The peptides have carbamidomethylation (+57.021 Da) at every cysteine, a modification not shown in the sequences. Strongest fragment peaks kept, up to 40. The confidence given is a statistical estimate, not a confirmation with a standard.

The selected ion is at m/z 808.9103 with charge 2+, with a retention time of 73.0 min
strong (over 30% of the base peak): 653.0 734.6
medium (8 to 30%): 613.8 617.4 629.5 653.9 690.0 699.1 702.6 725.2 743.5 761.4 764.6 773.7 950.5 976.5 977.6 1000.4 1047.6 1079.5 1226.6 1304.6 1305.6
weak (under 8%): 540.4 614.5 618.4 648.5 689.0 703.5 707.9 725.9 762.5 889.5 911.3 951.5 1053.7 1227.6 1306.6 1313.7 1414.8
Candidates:
1. VNVPCASGAGSPPIYK, strong, 90%
Mods: only the fixed ones; Molecular formula: C71H113N19O22S; Precursor error: +2.0 ppm; Matched intensity: 51%; Bond coverage: 7 of 15; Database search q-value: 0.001; Observed mass: 1615.806 Da; Order not fixed by the main ion series: V1-N2, P4-C5, G8-A9, G10-S11, P12-K16
Fragment ions: y5 617.4, y7 761.4, y9 889.5, y10 976.5, y11 1047.6, y13 1304.6, y13^2+ 653.0, y14^2+ 702.6, b11 1000.4, b12-H2O 1079.5, y5 13C 618.4, y7 13C 762.5, y10 13C 977.6, y13 13C 1305.6

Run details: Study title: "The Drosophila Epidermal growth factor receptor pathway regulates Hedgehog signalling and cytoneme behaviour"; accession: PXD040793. Sample organism: Drosophila melanogaster. The sample: material: whole larvae; genotype: act-Gal4, Gal80ts > UAS-Ihog-RFP; treatment: RFP-Trap pull-down of Ihog-RFP; time: 18 h transgene expression; extract: RFP-Trap immunoprecipitate. The peptides result from digestion with trypsin. The peptide ions were fragmented by CID; the mass spectrometer was LTQ Orbitrap Velos. Low-resolution MS/MS; allow 0.5 m/z on fragment masses.